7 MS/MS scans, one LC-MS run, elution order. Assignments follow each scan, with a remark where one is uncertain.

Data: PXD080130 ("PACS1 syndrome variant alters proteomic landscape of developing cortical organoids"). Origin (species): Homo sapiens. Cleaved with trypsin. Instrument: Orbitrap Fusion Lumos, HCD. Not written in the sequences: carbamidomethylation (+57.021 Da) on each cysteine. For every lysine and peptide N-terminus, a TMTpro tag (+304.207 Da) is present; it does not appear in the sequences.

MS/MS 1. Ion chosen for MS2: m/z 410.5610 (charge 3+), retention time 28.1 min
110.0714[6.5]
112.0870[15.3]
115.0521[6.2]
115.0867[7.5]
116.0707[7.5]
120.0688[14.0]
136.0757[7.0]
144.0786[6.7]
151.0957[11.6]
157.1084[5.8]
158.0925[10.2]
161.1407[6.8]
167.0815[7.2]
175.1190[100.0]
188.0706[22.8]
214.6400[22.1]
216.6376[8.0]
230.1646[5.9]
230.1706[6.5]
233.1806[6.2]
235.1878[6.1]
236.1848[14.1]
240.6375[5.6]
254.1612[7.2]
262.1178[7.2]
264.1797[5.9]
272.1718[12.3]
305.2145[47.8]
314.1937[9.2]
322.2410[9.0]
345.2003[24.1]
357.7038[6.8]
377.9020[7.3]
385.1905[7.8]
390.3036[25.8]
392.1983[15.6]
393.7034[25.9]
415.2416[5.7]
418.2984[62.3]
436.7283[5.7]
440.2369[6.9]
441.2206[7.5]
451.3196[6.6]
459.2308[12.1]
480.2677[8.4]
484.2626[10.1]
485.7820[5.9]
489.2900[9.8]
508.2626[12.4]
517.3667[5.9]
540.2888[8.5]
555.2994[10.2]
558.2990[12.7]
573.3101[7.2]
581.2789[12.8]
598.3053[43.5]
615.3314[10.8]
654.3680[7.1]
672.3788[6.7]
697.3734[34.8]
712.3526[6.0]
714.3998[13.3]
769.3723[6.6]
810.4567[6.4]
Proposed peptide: LVNS(ph)TRR, probable
Monoisotopic mass: 1228.6614 Da; Share of listed intensity explained: 39%; Bonds covered: 4 of 6; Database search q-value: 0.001
Explained peaks:
112.0870: immonium R-NH3
157.1084: y1-H2O
158.0925: y1-NH3
175.1190: y1
216.6376: y3^2
305.2145: intact tag
314.1937: y2-NH3
357.7038: y6-H3PO4^2
377.9020: prec-H3PO4^3
390.3036: a1
415.2416: y3-NH3
418.2984: b1
517.3667: b2
615.3314: y5-H3PO4
714.3998: y6-H3PO4

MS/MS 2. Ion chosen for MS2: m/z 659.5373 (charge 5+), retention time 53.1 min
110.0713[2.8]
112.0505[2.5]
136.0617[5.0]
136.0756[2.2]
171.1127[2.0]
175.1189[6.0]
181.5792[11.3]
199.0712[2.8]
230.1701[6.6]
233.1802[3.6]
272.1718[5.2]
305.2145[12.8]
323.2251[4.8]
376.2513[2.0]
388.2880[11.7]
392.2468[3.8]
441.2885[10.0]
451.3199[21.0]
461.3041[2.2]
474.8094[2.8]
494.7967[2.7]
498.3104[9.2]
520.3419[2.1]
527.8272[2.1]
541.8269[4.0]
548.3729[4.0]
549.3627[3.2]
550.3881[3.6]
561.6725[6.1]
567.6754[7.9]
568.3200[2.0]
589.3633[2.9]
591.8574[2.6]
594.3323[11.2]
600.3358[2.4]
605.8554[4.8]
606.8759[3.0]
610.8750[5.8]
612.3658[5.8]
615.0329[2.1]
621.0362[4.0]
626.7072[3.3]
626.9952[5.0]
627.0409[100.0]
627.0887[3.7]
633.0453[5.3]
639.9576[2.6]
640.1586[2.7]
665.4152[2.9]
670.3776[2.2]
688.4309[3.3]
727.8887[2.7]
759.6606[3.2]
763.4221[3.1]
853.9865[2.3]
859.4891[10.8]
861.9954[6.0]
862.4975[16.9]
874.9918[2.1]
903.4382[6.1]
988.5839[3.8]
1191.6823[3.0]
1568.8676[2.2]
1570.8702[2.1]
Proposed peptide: SGKNSQEDSEDS(ph)EDKDVK, probable; alternatively SGKNSQEDS(ph)EDSEDKDVK, outside chance
Monoisotopic mass: 3292.6454 Da; Share of listed intensity explained: 21%; Bonds covered: 12 of 17; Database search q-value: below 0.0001
Explained peaks, assuming the first:
305.2145: intact tag
392.2468: b1
441.2885: b3^2
451.3199: y1
498.3104: b4^2
541.8269: b5^2
549.3627: y4^2
550.3881: y2
605.8554: b6^2
606.8759: y5^2
665.4152: y3
670.3776: b7^2
727.8887: b8^2
763.4221: y8-H3PO4^2

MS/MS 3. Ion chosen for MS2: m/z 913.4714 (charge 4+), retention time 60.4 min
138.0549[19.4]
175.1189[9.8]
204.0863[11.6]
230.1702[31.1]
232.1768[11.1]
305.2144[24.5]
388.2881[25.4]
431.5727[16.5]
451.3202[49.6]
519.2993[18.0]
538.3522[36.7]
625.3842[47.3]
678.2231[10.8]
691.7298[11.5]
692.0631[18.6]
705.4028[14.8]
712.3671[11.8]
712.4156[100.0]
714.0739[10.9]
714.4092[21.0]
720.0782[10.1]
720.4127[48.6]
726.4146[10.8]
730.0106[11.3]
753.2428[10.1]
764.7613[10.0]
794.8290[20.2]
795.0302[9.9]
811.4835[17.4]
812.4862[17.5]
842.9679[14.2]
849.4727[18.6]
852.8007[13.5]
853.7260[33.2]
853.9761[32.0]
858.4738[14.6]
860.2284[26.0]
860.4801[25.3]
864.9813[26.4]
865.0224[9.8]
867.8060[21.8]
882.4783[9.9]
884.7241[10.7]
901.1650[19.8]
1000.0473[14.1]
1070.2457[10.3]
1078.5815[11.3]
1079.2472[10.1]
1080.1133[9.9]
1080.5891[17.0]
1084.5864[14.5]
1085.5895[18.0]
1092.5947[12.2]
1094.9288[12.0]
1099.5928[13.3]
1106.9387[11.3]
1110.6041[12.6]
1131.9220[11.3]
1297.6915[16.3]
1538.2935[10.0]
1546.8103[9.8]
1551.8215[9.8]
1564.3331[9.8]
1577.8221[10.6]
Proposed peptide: ERPVQS(ph)LKTSRDTS(ph)PSSGSAVSSSK, outside chance; alternatively ERPVQSLKTS(ph)RDTS(ph)PSSGSAVSSSK, outside chance; alternatively ERPVQSLKT(ph)SRDTS(ph)PSSGSAVSSSK, outside chance; alternatively ERPVQSLKTSRDT(ph)S(ph)PSSGSAVSSSK, outside chance
Explained peaks, assuming the first:
305.2144: intact tag
451.3202: y1
538.3522: y2
625.3842: y3
712.4156: y4
811.4835: y5
812.4862: y5 13C
1085.5895: b13-NH3^2
1297.6915: y11

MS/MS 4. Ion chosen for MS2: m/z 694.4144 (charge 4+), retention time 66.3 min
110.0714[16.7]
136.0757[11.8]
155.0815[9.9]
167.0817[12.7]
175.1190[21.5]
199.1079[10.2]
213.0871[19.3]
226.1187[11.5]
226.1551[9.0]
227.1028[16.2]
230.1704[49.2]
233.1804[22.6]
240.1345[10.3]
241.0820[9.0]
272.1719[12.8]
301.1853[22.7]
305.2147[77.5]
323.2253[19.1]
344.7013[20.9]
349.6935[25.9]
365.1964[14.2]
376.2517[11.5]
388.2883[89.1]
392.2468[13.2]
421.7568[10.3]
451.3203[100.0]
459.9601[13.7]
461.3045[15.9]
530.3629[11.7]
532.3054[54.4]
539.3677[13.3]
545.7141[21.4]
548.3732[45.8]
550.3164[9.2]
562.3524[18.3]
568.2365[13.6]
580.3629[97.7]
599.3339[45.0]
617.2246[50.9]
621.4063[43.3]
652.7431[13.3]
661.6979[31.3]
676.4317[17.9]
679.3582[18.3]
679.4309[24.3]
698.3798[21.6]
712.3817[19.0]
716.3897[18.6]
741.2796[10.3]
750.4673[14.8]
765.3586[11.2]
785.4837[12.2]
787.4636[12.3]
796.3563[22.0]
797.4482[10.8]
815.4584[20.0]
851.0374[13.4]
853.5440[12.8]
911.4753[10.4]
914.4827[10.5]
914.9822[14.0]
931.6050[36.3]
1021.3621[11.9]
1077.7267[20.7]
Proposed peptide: SAS(ph)PSVPGPTKPKPK, probable; alternatively SASPS(ph)VPGPTKPKPK, outside chance
Monoisotopic mass: 2773.6249 Da; Share of listed intensity explained: 32%; Bonds covered: 5 of 14
Explained peaks, assuming the first:
305.2147: intact tag
392.2468: b1
451.3203: y1
530.3629: y2-H2O
532.3054: b3-H3PO4
539.3677: y4^2
548.3732: y2
621.4063: y9^3
716.3897: b5-H3PO4
785.4837: PGPTK internal
796.3563: b5-H2O
815.4584: b6-H3PO4
931.6050: y9^2
1077.7267: y4

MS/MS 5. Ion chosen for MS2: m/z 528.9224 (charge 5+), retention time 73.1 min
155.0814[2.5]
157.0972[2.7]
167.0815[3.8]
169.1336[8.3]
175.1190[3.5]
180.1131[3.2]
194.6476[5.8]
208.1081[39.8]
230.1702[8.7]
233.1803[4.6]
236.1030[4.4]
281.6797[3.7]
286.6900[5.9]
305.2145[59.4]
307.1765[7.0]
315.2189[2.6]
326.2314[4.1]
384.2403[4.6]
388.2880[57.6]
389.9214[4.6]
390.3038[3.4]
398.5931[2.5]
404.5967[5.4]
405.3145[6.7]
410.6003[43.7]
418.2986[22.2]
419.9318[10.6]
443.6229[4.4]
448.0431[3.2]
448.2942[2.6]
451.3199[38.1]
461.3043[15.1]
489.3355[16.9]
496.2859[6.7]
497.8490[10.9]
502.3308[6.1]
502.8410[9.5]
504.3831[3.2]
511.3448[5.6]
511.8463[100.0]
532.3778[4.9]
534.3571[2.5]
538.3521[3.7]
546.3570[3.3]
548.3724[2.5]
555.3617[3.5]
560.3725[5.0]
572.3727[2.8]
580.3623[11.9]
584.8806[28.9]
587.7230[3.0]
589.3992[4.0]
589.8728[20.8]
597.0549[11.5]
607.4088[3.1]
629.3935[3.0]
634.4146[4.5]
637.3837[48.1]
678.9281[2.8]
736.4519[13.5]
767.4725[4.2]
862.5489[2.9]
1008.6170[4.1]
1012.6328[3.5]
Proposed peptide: LATKSS(ph)PVKVGEK, uncertain; alternatively LAT(ph)KSSPVKVGEK, outside chance; alternatively LATKS(ph)SPVKVGEK, outside chance
Explained peaks, assuming the first:
157.0972: VG internal
281.6797: y2-H2O^2
305.2145: intact tag
390.3038: a1
418.2986: b1
451.3199: y1
489.3355: b2
502.8410: b4-H2O^2
504.3831: VK-CO internal
511.8463: b4^2
532.3778: VK internal
534.3571: TK internal
546.3570: b5-H2O^2
555.3617: b5^2
572.3727: b3-H2O
580.3623: y2
584.8806: y5^2
589.3992: KVG internal
589.8728: b6-H3PO4^2
634.4146: y6^2
637.3837: y3
736.4519: y4

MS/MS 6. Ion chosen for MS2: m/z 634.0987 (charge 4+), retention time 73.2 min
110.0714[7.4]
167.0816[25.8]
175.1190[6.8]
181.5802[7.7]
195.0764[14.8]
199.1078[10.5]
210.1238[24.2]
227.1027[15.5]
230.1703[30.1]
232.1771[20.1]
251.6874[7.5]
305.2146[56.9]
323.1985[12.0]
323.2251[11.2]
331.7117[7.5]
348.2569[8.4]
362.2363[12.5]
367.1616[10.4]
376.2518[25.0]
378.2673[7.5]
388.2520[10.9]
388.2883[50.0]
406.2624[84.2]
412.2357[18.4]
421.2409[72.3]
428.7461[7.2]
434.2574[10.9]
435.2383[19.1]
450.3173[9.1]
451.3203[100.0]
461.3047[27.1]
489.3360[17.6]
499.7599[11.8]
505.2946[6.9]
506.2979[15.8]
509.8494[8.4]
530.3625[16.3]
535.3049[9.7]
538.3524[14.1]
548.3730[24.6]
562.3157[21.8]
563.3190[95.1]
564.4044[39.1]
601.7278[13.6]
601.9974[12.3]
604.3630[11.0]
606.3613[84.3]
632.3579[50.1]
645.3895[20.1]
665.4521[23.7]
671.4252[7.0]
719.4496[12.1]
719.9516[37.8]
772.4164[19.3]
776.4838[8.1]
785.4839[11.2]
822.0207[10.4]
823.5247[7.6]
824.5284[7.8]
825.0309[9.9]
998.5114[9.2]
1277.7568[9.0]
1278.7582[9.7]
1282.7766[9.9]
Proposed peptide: TPEAS(ph)PEPKDQTLK, secure
Monoisotopic mass: 2532.3658 Da; Share of listed intensity explained: 32%; Bonds covered: 6 of 13; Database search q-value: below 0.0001
Explained peaks:
305.2146: intact tag
378.2673: a1
388.2520: y4-H2O^2
406.2624: b1
451.3203: y1
564.4044: y2
604.3630: a3
632.3579: b3
645.3895: PKD internal
665.4521: y3
719.4496: y7^2
772.4164: b5-H3PO4
776.4838: y4-NH3
998.5114: b7-H3PO4

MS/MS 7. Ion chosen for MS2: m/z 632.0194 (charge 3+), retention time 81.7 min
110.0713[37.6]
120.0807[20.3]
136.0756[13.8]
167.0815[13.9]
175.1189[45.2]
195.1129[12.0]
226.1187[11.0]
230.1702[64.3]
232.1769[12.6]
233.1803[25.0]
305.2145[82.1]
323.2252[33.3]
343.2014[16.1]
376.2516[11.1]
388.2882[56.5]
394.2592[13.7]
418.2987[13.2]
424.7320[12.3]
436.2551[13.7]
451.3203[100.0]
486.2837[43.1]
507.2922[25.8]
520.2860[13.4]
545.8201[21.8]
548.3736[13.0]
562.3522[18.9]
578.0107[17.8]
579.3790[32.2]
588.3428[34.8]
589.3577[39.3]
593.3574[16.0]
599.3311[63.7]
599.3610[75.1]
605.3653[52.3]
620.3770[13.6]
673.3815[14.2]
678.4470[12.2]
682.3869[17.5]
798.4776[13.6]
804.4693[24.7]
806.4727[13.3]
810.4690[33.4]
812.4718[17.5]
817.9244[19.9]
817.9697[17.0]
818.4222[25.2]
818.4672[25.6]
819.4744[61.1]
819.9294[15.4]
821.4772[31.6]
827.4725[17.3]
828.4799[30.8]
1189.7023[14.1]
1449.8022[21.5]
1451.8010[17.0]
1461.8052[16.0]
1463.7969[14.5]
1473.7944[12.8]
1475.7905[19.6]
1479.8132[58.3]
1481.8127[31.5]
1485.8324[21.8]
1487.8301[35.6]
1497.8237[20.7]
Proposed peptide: GSRPLSS(ph)FVQK, uncertain; alternatively GSRPLS(ph)SFVQK, uncertain
Explained peaks, assuming the first:
120.0807: immonium F
305.2145: intact tag
343.2014: b4-NH3^2
451.3203: y1
486.2837: b7-H3PO4^2
562.3522: y2-NH3
579.3790: y2
588.3428: b3-NH3
599.3610: prec-H3PO4^3
605.3653: b3
673.3815: b10-H3PO4^2
678.4470: y3
798.4776: b5-NH3